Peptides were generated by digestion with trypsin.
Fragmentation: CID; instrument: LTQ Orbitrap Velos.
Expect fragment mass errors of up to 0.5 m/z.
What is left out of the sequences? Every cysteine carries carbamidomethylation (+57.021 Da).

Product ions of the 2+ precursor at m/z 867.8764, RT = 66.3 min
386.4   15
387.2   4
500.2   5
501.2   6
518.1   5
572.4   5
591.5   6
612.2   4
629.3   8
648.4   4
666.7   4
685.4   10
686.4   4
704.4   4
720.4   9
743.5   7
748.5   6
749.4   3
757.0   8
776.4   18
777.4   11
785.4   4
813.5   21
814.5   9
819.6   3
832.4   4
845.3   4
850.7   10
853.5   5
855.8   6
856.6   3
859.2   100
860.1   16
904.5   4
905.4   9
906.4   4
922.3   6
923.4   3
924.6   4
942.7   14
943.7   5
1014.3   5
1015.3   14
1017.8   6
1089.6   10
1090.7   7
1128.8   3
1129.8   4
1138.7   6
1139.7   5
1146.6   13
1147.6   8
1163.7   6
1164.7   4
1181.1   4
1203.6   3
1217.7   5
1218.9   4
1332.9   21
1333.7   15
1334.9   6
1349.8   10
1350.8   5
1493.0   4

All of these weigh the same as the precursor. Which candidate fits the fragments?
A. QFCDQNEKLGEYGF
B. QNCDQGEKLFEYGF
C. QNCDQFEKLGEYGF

C, namely QNCDQFEKLGEYGF. The counts of b and y ions that match are 10 for A, 11 for B and 16 for C.

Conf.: 99%
Annotated peaks: y3 386.4, y5 572.4, y6 685.4, y7 813.5, y8 942.7, y9 1089.6, y10 1217.7, y11 1332.9, b7 922.3, b9 1163.7, b11 1349.8, b12++ 757.0, y8-H2O 924.6, b4-NH3 501.2, b5-NH3 629.3, b6-NH3 776.4, b7-H2O 904.5, b7-NH3 905.4, b9-NH3 1146.6, b10-NH3 1203.6, parent-H2O++ 859.2, y3 isotope 387.2, y6 isotope 686.4, b6-NH3 isotope 777.4, y7 isotope 814.5, b7-NH3 isotope 906.4, b7 isotope 923.4, y8 isotope 943.7, y9 isotope 1090.7, b9-NH3 isotope 1147.6, b9 isotope 1164.7, y10 isotope 1218.9, y11 isotope 1333.7, b11 isotope 1350.8